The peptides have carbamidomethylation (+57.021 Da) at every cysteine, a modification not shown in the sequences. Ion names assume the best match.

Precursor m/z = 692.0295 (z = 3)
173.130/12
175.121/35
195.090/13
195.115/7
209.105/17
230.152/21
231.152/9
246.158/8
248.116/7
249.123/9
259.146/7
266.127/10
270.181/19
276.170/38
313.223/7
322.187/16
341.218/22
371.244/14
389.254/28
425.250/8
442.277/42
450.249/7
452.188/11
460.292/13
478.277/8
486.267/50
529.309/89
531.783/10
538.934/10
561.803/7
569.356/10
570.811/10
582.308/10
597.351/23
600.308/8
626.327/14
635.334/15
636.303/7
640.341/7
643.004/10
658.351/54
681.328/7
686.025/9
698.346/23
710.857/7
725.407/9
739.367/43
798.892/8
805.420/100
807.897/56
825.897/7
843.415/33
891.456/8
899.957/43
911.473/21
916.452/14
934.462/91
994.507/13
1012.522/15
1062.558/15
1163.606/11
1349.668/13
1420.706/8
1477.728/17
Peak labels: y7 805.420, y8 934.462, y5 529.309, y15++ 807.897, y6 658.351, y17++ 899.957, y14++ 739.367, y4 442.277, b2 276.170, y1 175.121, y16++ 843.415, b3 389.254, b5 597.351, int. TK 230.152, b9 911.473, int. AH 209.105, y14 1477.728, int. LAH 322.187, b12++ 635.334, y9 1062.558, b10 1012.522, b12-H2O++ 626.327, y8-H2O 916.452, b3-H2O 371.244, b4 460.292, b10-H2O 994.507, y12 1349.668, int. HG 195.090, y10 1163.606, a5 569.356, y10++ 582.308, y18+++ 643.004, b11++ 570.811, int. AHG 266.127, y9++ 531.783, precursor-H2O+++ 686.025, b7 725.407, y17+++ 600.308, y4-NH3 425.250, y15-H2O++ 798.892, y13 1420.706, y2 246.158, y13++ 710.857, b11-H2O++ 561.803, int. KLA 313.223, b2-NH3 259.146, y6-H2O 640.341
Putative peptide: FKLAHGAGETKEFESPVAR
Confidence in the match: 0.99
Not ruled out: none found
Monoisotopic mass: 2073.0643 Da
Precursor mass error: +1.1 ppm
Matched intensity: 83%
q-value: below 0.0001
From protein: Lipoprotein (VSAL_II0788, B6ES57)
Location: 131-149
Precursor neutral mass: 2073.067 Da
Residues the ladder does not order: G8-E9, P16-V17

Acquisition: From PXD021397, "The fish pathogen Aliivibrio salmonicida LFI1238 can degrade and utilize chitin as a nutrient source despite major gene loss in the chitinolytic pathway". The analysed material came from Aliivibrio salmonicida LFI1238. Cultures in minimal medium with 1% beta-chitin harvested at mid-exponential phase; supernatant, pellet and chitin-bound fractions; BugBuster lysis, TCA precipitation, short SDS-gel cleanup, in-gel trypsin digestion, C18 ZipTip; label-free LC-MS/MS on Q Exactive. Digestion protease: trypsin. The measurements used Q Exactive as the mass spectrometer and HCD for fragmentation.